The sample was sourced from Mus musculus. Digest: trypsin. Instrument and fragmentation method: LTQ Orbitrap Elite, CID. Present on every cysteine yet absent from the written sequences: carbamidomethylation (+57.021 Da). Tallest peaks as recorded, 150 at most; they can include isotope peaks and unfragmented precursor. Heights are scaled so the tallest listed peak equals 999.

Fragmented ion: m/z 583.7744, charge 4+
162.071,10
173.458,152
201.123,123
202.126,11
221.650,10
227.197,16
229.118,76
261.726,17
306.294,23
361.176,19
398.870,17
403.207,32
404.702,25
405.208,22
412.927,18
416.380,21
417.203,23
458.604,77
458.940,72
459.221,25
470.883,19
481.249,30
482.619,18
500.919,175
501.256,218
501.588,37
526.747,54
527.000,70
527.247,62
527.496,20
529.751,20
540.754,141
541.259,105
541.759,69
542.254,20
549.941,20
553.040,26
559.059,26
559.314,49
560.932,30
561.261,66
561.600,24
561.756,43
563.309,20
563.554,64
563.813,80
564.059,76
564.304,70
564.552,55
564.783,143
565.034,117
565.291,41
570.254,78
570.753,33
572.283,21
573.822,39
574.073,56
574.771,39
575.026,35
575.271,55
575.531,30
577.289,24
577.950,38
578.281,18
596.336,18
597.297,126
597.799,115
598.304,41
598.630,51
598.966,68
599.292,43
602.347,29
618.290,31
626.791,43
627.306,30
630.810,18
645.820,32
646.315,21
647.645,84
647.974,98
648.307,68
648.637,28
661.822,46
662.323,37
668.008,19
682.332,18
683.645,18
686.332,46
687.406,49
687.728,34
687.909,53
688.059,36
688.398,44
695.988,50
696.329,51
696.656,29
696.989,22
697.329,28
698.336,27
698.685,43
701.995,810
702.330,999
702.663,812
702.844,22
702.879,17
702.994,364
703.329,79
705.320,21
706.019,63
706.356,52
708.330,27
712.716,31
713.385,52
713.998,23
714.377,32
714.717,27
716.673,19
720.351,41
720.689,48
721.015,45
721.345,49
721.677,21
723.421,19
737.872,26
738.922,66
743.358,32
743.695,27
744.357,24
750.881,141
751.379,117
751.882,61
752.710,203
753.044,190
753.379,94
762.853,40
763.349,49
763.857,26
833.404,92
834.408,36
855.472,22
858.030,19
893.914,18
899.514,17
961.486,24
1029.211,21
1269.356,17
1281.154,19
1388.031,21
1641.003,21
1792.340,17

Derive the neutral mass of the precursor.
Result 2331.068 Da; calc: (m/z − 1.00728) × 4.

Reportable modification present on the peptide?
Yes. What should be reported: oxidation on M4.

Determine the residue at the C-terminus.
Arginine, R.

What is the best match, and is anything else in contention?
DLYM[+15.9949]LRDSELYQVFHACR
Match probability: 0.95

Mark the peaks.
a2 at 201.123, a2 M+1 at 202.126, b2 at 229.118, b6^2+ at 404.702, y7^2+ at 459.221, y16^4+ at 526.747, y16^4+ M+1 at 527.000, y16^4+ M+2 at 527.247, y16^4+ M+3 at 527.496, y8^2+ at 540.754, y8^2+ M+1 at 541.259, y8^2+ M+2 at 541.759, y13^3+ at 560.932, b9^2+ at 570.254, b9^2+ M+1 at 570.753, y9^2+ at 597.297, y9^2+ M+1 at 597.799, y9^2+ M+2 at 598.304, y14^3+ at 598.630, y14^3+ M+1 at 598.966, b10-NH3^2+ at 618.290, b10^2+ at 626.791, y15^3+ at 647.645, y15^3+ M+1 at 647.974, y15^3+ M+2 at 648.307, y15^3+ M+3 at 648.637, y10^2+ at 661.822, y10^2+ M+1 at 662.323, y16^3+ at 701.995, y16^3+ M+1 at 702.330, y16^3+ M+2 at 702.663, y16^3+ M+3 at 702.994, y11^2+ at 705.320, b11^2+ at 708.330, y12^2+ at 762.853, b12-H2O^2+ at 763.349, b12-H2O^2+ M+1 at 763.857